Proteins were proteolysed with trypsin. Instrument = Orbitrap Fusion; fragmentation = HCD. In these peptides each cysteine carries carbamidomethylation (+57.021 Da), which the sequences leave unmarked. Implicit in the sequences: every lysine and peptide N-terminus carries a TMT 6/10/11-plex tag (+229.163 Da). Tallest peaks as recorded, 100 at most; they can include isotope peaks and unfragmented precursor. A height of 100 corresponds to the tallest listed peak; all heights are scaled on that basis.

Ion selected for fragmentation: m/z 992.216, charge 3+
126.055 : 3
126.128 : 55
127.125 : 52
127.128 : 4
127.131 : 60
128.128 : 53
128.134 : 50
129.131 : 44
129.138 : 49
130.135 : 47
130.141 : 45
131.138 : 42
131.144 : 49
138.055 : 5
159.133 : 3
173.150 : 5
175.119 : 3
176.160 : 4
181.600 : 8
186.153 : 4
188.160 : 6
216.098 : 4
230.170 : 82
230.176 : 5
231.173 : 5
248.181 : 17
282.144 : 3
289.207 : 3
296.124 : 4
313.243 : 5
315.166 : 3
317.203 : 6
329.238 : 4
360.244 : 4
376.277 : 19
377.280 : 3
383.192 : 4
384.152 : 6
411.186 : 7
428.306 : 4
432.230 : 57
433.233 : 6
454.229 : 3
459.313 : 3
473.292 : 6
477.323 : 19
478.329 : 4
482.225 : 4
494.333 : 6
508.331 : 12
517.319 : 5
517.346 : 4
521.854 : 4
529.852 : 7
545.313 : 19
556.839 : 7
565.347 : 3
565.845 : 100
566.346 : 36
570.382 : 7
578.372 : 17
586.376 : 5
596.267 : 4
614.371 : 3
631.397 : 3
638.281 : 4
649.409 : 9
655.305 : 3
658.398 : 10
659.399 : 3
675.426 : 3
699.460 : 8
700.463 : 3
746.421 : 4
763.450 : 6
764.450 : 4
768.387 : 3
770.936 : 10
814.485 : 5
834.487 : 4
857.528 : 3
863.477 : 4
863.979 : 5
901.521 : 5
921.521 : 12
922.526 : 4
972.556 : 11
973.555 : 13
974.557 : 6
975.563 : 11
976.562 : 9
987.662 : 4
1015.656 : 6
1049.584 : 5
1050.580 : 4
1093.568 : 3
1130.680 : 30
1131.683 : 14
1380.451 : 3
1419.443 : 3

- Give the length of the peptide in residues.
  22 amino acid residues.

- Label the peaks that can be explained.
  y1 (376.277), y2 (477.323), y3 (578.372), y4 (649.409), y5 (763.450), y6 (834.487), y7 (921.521), y8 (1049.584), b1 (317.203), b2 (432.230), b3 (545.313), b4 (658.398), b5 (1015.656), b5²⁺ (508.331), b6 (1130.680), b6²⁺ (565.845), b7²⁺ (614.371), b10²⁺ (770.936), b12²⁺ (863.477), y2-H2O (459.313), y4-H2O (631.397), y5-NH3 (746.421), b6-H2O²⁺ (556.839), a1 (289.207), a3 (517.319), a5 (987.662), int(QS) (216.098), int(PPS) (282.144), int(NSI) (315.166), int(PPSE) (411.186), int(KD) (473.292), int(PPSEA) (482.225), int(LKD) (586.376), int(PPSEAN) (596.267), int(DILK) (699.460), cleaved tag (230.170), reporter ion (126.128), reporter ion (127.125), reporter ion (127.128), reporter ion (127.131), reporter ion (128.128), reporter ion (128.134), reporter ion (129.131), reporter ion (129.138), reporter ion (130.135), reporter ion (130.141), reporter ion (131.138), reporter ion (131.144), cleaved tag M+1 (231.173), y1 M+1 (377.280), b2 M+1 (433.233), y2 M+1 (478.329), b6²⁺ M+1 (566.346), b4 M+1 (659.399), int(DILK) M+1 (700.463), y5 M+1 (764.450), b12²⁺ M+1 (863.979), y7 M+1 (922.526), y8 M+1 (1050.580), b6 M+1 (1131.683)

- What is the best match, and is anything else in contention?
  SDILKDPPSEANSIQSANATTK
Confidence in the match: almost certain, 99%
Runners-up: none

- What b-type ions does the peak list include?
  b1, b2, b3, b4, b5, b6, b7, b10 and b12.

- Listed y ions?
  y1, y2, y3, y4, y5, y6, y7 and y8.